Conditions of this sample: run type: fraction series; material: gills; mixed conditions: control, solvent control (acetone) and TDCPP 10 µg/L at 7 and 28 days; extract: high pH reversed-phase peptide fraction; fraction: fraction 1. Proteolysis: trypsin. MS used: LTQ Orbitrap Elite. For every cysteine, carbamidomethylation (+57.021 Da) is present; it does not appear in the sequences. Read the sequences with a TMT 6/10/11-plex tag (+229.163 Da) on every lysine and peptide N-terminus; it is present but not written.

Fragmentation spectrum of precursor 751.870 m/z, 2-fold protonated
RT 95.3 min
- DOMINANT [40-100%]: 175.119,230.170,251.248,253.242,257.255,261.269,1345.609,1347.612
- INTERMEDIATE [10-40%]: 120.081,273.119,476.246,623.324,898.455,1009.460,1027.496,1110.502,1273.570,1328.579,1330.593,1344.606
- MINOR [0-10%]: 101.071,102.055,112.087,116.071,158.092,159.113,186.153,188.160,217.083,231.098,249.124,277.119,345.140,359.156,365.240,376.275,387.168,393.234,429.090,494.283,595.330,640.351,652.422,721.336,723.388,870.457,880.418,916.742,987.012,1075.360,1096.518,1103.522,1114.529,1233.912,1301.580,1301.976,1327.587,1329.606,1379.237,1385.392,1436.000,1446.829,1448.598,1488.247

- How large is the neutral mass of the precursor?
  1501.725 Da, obtained as 2 × (m/z − 1.00728).

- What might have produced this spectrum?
  YTEQFESVDR 99%

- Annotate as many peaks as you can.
    101.071 imm(Q)
  102.055 imm(E)
  112.087 imm(R-NH3)
  120.081 imm(F)
  158.092 y1-NH3
  175.119 y1
  230.170 tag ion
  273.119 y2-NH3
  359.156 TEQ internal
  365.240 a1
  393.234 b1
  476.246 y4
  494.283 b2
  595.330 a3
  623.324 b3
  870.457 a5
  880.418 y7
  898.455 b5
  1009.460 y8
  1027.496 b6
  1096.518 b7-H2O
  1110.502 y9
  1114.529 b7

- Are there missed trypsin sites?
  Missed cleavages: none.